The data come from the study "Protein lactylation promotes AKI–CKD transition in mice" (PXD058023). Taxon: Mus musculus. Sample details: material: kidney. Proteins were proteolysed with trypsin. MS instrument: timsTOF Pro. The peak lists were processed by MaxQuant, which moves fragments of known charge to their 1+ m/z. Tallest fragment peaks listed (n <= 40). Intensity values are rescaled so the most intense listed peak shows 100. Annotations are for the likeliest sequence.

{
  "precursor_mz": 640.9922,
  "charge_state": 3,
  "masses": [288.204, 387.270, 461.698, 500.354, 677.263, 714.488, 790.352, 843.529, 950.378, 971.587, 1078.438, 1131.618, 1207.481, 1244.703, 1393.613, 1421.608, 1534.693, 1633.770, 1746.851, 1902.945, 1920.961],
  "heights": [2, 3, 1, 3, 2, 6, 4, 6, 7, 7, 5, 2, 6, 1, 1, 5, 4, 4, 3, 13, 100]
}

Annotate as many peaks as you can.
288.204 -> y2 | 387.270 -> y3 | 500.354 -> y4 | 714.488 -> y5 | 843.529 -> y6 | 971.587 -> y7 | 1131.618 -> y8 | 1244.703 -> y9 | 677.263 -> b6 | 790.352 -> b7 | 950.378 -> b8 | 1078.438 -> b9 | 1207.481 -> b10 | 1421.608 -> b11 | 1534.693 -> b12 | 1633.770 -> b13 | 1746.851 -> b14 | 1393.613 -> a11 | 1920.961 -> p

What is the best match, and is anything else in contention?
DHHTADLC(cam)QEK(hib)LVLR
Confidence: fairly high

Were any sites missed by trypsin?
None were missed.